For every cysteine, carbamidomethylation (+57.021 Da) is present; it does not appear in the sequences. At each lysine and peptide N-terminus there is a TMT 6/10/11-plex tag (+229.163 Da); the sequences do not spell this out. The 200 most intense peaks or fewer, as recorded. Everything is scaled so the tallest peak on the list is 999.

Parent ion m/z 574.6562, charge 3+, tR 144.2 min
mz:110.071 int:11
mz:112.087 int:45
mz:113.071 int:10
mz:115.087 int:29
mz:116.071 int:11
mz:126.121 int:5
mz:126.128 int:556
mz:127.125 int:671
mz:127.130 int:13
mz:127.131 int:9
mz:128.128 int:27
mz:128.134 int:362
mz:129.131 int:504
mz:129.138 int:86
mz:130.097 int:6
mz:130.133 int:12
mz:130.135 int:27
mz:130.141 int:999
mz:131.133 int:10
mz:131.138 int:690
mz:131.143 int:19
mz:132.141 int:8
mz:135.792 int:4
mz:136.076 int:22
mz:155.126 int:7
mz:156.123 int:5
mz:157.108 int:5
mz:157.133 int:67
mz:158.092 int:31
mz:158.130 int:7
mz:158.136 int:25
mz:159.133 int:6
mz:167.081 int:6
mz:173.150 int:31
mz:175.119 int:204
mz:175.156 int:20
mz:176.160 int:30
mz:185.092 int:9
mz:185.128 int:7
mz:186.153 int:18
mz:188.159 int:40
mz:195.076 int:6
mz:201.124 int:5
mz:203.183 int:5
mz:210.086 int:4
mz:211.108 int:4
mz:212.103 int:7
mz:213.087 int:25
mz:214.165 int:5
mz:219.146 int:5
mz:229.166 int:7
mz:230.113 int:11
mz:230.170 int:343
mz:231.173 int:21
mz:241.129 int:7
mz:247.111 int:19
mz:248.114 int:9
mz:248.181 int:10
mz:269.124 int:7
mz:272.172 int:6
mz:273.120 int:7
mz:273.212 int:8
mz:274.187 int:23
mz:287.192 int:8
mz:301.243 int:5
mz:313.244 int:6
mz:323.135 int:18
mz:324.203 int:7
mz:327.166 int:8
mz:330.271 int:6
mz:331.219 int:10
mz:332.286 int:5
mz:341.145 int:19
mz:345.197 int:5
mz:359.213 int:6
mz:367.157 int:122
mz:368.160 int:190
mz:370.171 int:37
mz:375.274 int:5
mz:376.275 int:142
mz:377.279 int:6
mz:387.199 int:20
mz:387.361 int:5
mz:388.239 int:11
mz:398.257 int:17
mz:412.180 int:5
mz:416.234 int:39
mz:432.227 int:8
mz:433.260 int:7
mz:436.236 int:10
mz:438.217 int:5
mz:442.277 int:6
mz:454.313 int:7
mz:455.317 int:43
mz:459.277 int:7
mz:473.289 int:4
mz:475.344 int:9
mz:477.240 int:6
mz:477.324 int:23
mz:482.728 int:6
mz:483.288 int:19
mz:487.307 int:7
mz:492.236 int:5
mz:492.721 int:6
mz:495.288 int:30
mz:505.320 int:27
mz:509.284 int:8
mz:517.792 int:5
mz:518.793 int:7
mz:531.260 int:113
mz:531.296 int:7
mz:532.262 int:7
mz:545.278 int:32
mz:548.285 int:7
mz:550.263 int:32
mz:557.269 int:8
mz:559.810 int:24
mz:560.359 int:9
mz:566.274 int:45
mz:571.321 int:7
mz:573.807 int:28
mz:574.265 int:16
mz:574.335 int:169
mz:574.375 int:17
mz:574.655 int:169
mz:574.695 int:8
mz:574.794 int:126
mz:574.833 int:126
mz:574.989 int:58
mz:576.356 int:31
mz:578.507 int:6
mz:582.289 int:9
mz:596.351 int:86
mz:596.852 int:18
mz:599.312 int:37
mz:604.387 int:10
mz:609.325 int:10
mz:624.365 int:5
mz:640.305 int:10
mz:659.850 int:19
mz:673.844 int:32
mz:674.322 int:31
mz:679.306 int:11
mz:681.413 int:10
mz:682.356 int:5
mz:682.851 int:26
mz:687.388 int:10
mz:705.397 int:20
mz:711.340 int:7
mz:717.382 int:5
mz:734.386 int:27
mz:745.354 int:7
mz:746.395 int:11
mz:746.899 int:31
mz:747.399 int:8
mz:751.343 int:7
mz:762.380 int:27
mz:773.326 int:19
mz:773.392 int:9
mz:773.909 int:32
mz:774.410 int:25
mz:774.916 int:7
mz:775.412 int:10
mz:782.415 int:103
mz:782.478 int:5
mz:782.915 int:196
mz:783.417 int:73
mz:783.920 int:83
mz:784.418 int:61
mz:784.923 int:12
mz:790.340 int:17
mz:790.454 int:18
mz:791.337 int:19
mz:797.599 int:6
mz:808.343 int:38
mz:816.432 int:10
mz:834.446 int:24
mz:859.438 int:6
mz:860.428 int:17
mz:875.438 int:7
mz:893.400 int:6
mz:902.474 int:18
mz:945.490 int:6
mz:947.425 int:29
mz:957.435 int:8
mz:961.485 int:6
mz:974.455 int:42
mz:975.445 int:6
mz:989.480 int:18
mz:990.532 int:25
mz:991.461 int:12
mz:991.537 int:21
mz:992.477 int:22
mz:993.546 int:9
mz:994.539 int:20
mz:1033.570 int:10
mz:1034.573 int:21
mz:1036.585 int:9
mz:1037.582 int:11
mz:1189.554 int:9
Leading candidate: GEDKEEAEK, probability 0.99
Mods: only the fixed ones
Chemical formula: C65[13C]12H127N14[15N]3O26
Theoretical neutral mass: 1720.9452 Da
Error: +0.9 ppm
From protein: Elongation factor EF-3 (CHLRE_14g615950v5, A0A2K3CXL2)
Location: 859-867
Assignments:
| m/z | ion |
|---|---|
| 126.12 | reporter ion |
| 126.13 | reporter ion |
| 127.13 | reporter ion |
| 127.13 | reporter ion |
| 127.13 | reporter ion |
| 128.13 | reporter ion |
| 128.13 | reporter ion |
| 129.13 | reporter ion |
| 129.14 | reporter ion |
| 130.13 | reporter ion |
| 130.14 | reporter ion |
| 130.14 | reporter ion |
| 131.13 | reporter ion |
| 131.14 | reporter ion |
| 131.14 | reporter ion |
| 132.14 | reporter ion 13C |
| 230.17 | whole tag |
| 231.17 | whole tag 13C |
| 287.19 | b1 |
| 376.28 | y1 |
| 377.28 | y1 13C |
| 388.24 | a2 |
| 416.23 | b2 |
| 487.31 | y2-H2O |
| 505.32 | y2 |
| 509.28 | b5²⁺ |
| 531.26 | b3 |
| 532.26 | b3 13C |
| 574.66 | p³⁺ |
| 576.36 | y3 |
| 596.35 | y6²⁺ |
| 596.85 | y6²⁺ 13C |
| 609.33 | b7²⁺ |
| 673.84 | b8²⁺ |
| 687.39 | y4-H2O |
| 705.40 | y4 |
| 816.43 | y5-H2O |
| 834.45 | y5 |

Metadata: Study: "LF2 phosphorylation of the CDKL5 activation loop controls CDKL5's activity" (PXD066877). In terms of species, the sample is from Chlamydomonas reinhardtii. The sample: method: TMT 6-plex, Q Exactive Plus. Digestion protease: trypsin. For these spectra the fragmentation method was HCD.